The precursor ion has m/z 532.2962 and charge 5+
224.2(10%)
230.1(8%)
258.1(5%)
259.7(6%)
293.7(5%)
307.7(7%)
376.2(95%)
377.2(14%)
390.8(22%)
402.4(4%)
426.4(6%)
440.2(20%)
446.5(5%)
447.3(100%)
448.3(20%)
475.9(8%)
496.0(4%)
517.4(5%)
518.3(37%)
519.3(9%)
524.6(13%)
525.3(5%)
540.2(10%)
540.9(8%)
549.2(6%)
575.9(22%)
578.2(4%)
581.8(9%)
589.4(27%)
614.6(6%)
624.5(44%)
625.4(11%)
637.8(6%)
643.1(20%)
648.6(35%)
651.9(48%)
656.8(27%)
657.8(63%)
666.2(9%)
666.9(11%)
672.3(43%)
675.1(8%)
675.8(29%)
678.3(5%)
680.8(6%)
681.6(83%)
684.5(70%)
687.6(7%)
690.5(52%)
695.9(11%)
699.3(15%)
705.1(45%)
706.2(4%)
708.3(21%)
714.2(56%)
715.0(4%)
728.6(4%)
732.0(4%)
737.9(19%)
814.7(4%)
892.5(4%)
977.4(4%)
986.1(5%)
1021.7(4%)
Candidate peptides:
- [TMT6plex]-ERVPS[Phospho]VAEAPQLRPAGTAAAK[TMT6plex] (near certain, 99%)
Chemical formula: C107[13C]8H196N31[15N]2O36P; Theoretical neutral mass: 2656.4467 Da; Intensity explained: 54%; Species: Homo sapiens; Measured neutral mass: 2656.445 Da; Residues whose order the peaks leave open: E1-R2, P4-V6, A7-G16
Fragment matches: 224.2 is y2++, 258.1 is b2++, 259.7 is y3++, 307.7 is b3++, 376.2 is y1, 377.2 is y1 isotope, 390.8 is b5-H3PO4++, 447.3 is y2, 448.3 is y2 isotope, 475.9 is b7-H3PO4++, 518.3 is y3, 519.3 is y3 isotope, 540.2 is b8-H3PO4++, 589.4 is y4, 624.5 is b10-H3PO4++, 656.8 is y11++ or b16+++, 657.8 is b17-H3PO4+++, 690.5 is y5, 705.1 is b19-H3PO4+++ or y12++, 714.2 is b18+++, 737.9 is b11++ or b19+++, 977.4 is b6, 986.1 is b17-H3PO4++, 1021.7 is b18-H3PO4++

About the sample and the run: Sample origin: Homo sapiens. Experimental condition: material: liver biopsy; clinical group: chronic hepatitis C virus infection; treatment: before and after direct-acting antiviral therapy mixed in TMT plex. Tandem mass spectra were obtained on Orbitrap Fusion. MS2 resolution: low (0.5 m/z tolerance).